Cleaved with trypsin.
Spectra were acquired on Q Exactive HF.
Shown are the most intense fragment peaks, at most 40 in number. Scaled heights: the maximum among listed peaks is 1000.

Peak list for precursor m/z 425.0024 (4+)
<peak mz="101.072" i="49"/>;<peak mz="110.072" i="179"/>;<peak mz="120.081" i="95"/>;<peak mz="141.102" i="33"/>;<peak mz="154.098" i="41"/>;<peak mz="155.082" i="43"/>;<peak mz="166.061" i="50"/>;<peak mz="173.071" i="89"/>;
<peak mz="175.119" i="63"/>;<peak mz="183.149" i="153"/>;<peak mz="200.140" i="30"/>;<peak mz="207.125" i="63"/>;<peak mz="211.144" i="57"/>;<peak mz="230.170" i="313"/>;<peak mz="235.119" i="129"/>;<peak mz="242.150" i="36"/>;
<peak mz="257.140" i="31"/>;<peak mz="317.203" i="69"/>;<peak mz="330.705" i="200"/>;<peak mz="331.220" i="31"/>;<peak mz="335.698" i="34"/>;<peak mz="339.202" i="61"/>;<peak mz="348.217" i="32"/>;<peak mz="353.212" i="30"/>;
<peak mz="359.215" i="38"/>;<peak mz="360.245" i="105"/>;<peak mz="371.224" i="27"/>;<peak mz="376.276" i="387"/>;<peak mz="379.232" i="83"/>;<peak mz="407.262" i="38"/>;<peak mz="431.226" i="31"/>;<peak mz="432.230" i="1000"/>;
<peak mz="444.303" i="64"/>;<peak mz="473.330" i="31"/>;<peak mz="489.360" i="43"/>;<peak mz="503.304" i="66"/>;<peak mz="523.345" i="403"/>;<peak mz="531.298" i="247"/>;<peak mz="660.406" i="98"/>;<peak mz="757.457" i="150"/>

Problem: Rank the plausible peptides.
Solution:
- [TMT6plex]-SDVPIQAPHFK[TMT6plex] (prob. 99%)

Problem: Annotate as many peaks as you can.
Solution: 101.072 (imm. Q), 110.072 (imm. H), 120.081 (imm. F), 183.149 (internal-PI-CO), 207.125 (internal-PH-CO), 211.144 (internal-PI), 230.170 (intact tag), 235.119 (internal-PH), 242.150 (internal-IQ), 317.203 (b1), 330.705 (y3^2+), 339.202 (internal-PIQ), 376.276 (y1), 379.232 (y4^2+), 432.230 (b2), 503.304 (a3), 523.345 (y2), 531.298 (b3), 660.406 (y3), 757.457 (y4)